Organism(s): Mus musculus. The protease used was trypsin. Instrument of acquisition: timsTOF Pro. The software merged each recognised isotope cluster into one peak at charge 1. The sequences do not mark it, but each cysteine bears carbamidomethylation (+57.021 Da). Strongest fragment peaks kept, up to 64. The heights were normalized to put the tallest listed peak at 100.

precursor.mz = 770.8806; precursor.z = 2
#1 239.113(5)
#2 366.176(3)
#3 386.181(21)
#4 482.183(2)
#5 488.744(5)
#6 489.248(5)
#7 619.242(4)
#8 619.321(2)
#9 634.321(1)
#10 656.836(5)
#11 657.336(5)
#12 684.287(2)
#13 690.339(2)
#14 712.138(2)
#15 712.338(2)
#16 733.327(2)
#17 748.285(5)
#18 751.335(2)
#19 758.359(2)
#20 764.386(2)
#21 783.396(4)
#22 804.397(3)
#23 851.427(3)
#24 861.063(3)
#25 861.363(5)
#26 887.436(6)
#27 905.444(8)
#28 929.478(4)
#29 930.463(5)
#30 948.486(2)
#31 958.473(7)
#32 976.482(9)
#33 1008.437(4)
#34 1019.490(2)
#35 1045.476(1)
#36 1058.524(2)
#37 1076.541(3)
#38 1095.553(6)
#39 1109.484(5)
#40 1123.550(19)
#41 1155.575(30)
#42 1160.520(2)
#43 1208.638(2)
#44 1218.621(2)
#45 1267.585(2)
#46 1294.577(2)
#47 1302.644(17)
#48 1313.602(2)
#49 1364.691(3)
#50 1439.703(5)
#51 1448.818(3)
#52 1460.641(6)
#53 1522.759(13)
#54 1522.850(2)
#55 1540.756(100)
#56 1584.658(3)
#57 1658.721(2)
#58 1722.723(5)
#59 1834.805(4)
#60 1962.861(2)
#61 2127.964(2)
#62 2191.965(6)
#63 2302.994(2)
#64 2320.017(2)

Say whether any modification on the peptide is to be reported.
Negative.

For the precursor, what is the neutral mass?
1539.747 Da, which is the difference m/z − 1.00728 multiplied by 2.

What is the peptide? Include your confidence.
THFPQFSYSASIR
Assignment confidence: almost certain

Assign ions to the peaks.
b2	239.113
b3	386.181
b6	758.359
y7	783.396
y8	930.463
y9	1058.524
y10	1155.575
y11	1302.644
y12	1439.703
prec	1540.756

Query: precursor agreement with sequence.
m/z (calc) = 770.8808; error = -0.2 ppm.

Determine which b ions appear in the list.
b2, b3 and b6.